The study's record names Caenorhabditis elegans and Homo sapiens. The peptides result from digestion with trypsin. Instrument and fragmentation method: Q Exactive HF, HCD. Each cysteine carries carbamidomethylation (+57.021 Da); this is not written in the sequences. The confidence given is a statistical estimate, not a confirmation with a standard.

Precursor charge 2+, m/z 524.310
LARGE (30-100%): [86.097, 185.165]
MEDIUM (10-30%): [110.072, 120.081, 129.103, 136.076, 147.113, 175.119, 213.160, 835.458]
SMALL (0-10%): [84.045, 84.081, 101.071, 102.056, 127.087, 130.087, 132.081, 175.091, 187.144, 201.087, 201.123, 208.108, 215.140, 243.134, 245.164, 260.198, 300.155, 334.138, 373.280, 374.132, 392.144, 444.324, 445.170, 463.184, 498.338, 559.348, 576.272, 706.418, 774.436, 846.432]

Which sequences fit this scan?
1. VIEFDALLK | 0.99

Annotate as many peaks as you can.
y_1: 147.113
y_2: 260.198
y_3: 373.280
y_4: 444.324
y_5: 559.348
y_6: 706.418
y_7: 835.458
b_2: 213.160
y_1-H2O: 129.103
y_1-NH3: 130.087
a_2: 185.165
internal IE-CO: 215.140
internal IE: 243.134
internal DAL: 300.155
internal FDA: 334.138
internal EFD: 392.144
internal EFDA: 463.184
E-H2O immonium: 84.045
K-NH3 immonium: 84.081
L/I immonium: 86.097
E immonium: 102.056
F immonium: 120.081

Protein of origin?
Proteasome activator complex subunit 3 (psme-3, Q95PZ7, Caenorhabditis elegans), residues 36 to 44.

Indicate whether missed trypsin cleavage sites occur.
The peptide contains none.